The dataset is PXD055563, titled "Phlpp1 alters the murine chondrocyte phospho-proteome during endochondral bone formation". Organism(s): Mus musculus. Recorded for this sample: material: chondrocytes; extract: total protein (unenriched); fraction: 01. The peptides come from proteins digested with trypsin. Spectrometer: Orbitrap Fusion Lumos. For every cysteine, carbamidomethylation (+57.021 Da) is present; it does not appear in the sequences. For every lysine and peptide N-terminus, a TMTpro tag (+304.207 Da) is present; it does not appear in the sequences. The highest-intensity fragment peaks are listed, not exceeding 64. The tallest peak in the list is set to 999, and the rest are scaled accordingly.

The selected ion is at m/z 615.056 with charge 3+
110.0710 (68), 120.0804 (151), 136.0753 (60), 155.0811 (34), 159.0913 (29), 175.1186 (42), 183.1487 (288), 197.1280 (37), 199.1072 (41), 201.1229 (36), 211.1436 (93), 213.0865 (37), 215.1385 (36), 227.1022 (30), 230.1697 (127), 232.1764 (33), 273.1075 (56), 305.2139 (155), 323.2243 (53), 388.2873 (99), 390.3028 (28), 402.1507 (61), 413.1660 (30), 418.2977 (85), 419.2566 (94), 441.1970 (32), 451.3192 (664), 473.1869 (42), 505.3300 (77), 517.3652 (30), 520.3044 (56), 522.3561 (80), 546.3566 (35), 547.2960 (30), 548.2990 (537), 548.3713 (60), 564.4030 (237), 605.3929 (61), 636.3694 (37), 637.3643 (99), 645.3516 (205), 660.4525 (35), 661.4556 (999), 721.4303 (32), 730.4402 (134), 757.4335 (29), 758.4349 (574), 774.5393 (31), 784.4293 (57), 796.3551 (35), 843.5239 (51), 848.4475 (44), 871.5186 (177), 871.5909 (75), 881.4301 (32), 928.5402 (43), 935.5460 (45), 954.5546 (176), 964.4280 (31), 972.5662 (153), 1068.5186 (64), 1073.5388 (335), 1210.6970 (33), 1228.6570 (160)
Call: NEPLLTPIPLK
How sure: confident, 99%
Alternative assignments: none in contention
Theoretical neutral mass: 1842.1476 Da
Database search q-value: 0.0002
Protein match: DNA polymerase alpha catalytic subunit (Pola1, P33609)
Residues: 220-230
Precursor neutral mass: 1842.146 Da
Peak labels:
ion	m/z
y3	661.4556
y1	451.3192
b4	758.4349
b2	548.2990
internal PL-CO	183.1487
y2	564.4030
b3	645.3516
b5	871.5186
b6-H2O	954.5546
intact tag	305.2139
b6	972.5662
a4	730.4402
b1	419.2566
internal PL	211.1436
y5	871.5909
a2	520.3044
a5	843.5239
internal TP	199.1072
internal LT-H2O	197.1280
internal LT	215.1385
y4	774.5393
internal EP	227.1022